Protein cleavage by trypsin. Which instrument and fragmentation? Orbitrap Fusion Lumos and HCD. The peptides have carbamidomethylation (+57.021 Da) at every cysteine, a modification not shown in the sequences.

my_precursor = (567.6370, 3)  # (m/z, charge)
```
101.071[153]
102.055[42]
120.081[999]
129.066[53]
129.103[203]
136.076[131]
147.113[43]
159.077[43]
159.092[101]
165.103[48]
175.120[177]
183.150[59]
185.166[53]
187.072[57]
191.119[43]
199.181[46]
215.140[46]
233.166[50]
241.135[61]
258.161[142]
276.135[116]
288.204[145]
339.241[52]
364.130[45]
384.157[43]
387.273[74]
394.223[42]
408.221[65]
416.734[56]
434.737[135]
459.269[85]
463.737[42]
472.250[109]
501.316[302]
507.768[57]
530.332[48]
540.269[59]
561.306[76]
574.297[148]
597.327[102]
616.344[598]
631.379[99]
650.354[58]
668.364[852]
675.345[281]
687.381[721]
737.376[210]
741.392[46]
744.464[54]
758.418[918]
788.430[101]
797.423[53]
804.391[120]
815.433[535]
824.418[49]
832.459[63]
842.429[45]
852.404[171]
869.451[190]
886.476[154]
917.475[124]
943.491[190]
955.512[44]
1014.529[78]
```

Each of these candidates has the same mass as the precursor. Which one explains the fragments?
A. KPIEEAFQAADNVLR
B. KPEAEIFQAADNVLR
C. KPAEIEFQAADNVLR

Answer: A
How many b and y ions match? 17 for A, 15 for B and 15 for C.

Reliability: high, 99%
Matched peaks: 101.071 (imm(Q)), 102.055 (imm(E)), 120.081 (imm(F)), 159.077 (internal AD-CO), 175.120 (y1), 187.072 (internal AD), 276.135 (internal FQ), 288.204 (y2), 339.241 (b3), 387.273 (y3), 408.221 (b7 2+), 434.737 (y8-H2O 2+), 463.737 (b8-NH3 2+), 472.250 (b8 2+), 501.316 (y4), 507.768 (b9 2+), 540.269 (internal PIEEA), 597.327 (b5), 616.344 (y5), 650.354 (b6-H2O), 668.364 (b6), 687.381 (y6), 741.392 (y7-NH3), 758.418 (y7), 797.423 (b7-H2O), 815.433 (b7), 869.451 (y8-NH3), 886.476 (y8), 943.491 (b8), 1014.529 (b9)
Probably co-isolated: VPTPTGSTTILTAVVNK (3+, m/z 566.99): 147.113 (y1), 530.332 (y5), 631.379 (y6), 744.464 (y7), 842.429 (b9), 955.512 (b10)